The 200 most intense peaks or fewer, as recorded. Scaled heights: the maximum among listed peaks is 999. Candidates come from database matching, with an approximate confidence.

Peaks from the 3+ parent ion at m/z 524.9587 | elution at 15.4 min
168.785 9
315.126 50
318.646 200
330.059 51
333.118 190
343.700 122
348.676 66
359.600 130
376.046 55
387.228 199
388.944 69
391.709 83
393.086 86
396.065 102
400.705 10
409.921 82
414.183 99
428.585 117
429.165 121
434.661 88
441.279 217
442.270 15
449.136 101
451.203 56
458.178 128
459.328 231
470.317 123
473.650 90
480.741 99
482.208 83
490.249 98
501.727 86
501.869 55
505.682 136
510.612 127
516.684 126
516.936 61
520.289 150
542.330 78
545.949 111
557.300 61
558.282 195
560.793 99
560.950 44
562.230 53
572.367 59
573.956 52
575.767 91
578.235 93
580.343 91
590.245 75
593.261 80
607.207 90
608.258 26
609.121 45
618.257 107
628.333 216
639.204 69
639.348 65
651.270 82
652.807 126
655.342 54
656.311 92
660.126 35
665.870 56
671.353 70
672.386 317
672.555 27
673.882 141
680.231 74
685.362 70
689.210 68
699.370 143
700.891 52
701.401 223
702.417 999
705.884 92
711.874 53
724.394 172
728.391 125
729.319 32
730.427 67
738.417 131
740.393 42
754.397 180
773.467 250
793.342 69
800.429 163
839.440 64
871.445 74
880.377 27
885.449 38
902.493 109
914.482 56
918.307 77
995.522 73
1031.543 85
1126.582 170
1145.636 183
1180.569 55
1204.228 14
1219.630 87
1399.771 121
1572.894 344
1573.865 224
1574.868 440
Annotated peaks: 459.328 y_4+, 702.417 y_6+ +NE, 773.467 y_7+ +A, 387.228 y_7++, 902.493 y_8+ +E, 1031.543 y_9+ +E, 700.891 y_12++ +AK(cam)I, 542.330 b_5+, 800.429 b_7+ +EE, 400.705 b_7++, 871.445 b_8+ +A, 391.709 b_7-H2O++
Proposed sequence: TAAK(cam)IEEANEALKK 0.35; alternatively something unlisted 0.65

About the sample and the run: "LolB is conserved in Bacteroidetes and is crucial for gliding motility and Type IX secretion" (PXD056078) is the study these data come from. Sample organism: Flavobacterium johnsoniae. Digested with trypsin. Data were collected on timsTOF Pro.